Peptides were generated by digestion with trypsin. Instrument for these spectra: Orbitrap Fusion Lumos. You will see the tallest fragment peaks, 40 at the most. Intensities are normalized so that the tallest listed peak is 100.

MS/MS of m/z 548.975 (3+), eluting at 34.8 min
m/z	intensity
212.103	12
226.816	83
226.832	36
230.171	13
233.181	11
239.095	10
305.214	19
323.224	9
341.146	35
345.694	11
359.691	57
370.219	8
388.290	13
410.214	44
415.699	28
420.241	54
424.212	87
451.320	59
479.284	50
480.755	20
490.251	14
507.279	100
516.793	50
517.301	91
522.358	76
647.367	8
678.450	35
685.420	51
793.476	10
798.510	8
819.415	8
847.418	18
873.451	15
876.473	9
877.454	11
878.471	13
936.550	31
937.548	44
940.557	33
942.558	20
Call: RVNHPNELYAK[+304.2071]
Assignment confidence: 99%
Formula: C67[13C]7H118N20[15N]2O20
Calculated mass: 1643.9068 Da
Bonds covered: 7 of 10
Precursor neutral mass: 1643.903 Da
Residues the ladder does not order: R1-N3, P5-N6
Ions assigned: 212.10 = internal PN | 305.21 = tag ion | 341.15 = internal PNE | 359.69 = b6++ | 370.22 = b3 | 415.70 = b7-NH3++ | 424.21 = b7++ | 451.32 = y1 | 479.28 = a4 | 480.76 = b8++ | 490.25 = b4-NH3 | 507.28 = b4 | 522.36 = y2 | 685.42 = y3 | 798.51 = y4 | 847.42 = b7